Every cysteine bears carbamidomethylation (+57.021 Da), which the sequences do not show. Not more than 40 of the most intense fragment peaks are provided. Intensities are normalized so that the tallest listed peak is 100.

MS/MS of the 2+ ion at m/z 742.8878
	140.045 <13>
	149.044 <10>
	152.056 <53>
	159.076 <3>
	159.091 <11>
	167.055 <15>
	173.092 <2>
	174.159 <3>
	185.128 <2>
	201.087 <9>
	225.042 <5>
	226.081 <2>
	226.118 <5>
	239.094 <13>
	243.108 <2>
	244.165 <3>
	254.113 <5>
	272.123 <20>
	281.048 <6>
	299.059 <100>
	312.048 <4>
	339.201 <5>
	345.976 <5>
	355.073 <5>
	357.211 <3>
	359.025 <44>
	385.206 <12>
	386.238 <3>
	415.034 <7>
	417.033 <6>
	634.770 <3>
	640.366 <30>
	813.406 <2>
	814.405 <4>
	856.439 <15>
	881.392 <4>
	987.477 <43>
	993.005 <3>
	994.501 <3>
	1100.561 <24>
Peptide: EAALLMDTPPTTPK, probability 99%
Chemical formula: C65H109N15O22S; Precursor mass error: +1.2 ppm; Share of listed intensity explained: 33%; Backbone bonds with an ion: 7 of 13; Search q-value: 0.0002; From protein: Mediator of RNA polymerase II transcription subunit 12 (dpy-22, Q20497); Residues: 1879-1892; Precursor neutral mass: 1483.761 Da
Peak assignments:
y2: 244.17
y6: 640.37
y8: 856.44
y9: 987.48
y10: 1100.56
b2: 201.09
b3: 272.12
b4: 385.21
b3-18: 254.11
a2: 173.09
a4: 357.21

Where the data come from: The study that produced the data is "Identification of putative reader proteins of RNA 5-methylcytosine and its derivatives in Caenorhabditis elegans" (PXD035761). In terms of species, the sample is from Caenorhabditis elegans. Conditions of this sample: material: whole worm lysate, RNA bait pulldown; time: gravid adult; medium: NGM plates with E. coli HB101. Protein cleavage by trypsin. The instrument was Q Exactive. The software merged each recognised isotope cluster into one peak at charge 1.